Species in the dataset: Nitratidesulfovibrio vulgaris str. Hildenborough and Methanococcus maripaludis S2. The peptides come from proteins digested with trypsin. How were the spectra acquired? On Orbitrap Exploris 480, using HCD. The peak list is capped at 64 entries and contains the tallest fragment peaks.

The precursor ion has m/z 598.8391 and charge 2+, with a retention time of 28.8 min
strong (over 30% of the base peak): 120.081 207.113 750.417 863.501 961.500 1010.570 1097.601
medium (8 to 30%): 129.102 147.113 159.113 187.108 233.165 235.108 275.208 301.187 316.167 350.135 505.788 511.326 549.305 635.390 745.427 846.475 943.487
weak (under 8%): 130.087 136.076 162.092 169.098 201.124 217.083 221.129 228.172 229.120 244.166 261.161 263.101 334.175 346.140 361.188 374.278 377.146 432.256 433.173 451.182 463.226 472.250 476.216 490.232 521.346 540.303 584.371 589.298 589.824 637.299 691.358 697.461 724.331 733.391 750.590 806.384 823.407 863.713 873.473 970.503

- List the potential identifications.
  VSFIDNFVKK
ID confidence: near certain

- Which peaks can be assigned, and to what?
  147.113,y1
275.208,y2
374.278,y3
521.346,y4
635.390,y5
750.417,y6
863.501,y7
432.256,y7^2
1010.570,y8
505.788,y8^2
1097.601,y9
549.305,y9^2
187.108,b2
334.175,b3
823.407,b7
129.102,y1-H2O
130.087,y1-NH3
733.391,y6-NH3
846.475,y7-NH3
540.303,y9-H2O^2
169.098,b2-H2O
316.167,b3-H2O
159.113,a2
201.124,int ID-CO
228.172,int VK
229.120,int ID
233.165,int FI-CO
261.161,int FI
361.188,int NFV
377.146,int DNF
476.216,int DNFV
490.232,int FIDN
120.081,F immonium
Likely co-fragmented peptide: SFDTFSPIGPK [z=2] - b2 235.108, y2 244.166, y3 301.187, b3 350.135, b4 451.182, y5 511.326, y7 745.427, y9 961.500